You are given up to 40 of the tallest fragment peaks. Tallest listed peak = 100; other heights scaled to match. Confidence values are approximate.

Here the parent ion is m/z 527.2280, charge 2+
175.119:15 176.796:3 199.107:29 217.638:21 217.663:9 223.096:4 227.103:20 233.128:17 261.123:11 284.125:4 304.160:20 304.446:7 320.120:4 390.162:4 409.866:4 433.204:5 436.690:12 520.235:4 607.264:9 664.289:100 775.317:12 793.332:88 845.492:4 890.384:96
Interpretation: YPEGSSEER - very strong
Formula: C43H64N12O19
Theoretical neutral mass: 1052.4411 Da
Mass error: +0.4 ppm
Share of listed intensity explained: 89%
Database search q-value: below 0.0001
Precursor neutral mass: 1052.441 Da
Fragment assignments: {"y6": 664.289, "y8": 890.384, "y7": 793.332, "PE-CO internal": 199.107, "y2": 304.160, "PE internal": 227.103, "a2": 233.128, "y1": 175.119, "y7-H2O": 775.317, "y8-H2O++": 436.690, "b2": 261.123, "y5": 607.264, "y3": 433.204, "PEG internal": 284.125, "y4": 520.235, "b3": 390.162}

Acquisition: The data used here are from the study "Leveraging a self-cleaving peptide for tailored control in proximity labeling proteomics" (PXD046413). Organism: Homo sapiens. Proteins were subjected to digestion with trypsin. Instrument of acquisition: Q Exactive HF. Multiply charged fragments may be listed at their singly charged m/z, since the data were charge-deconvoluted.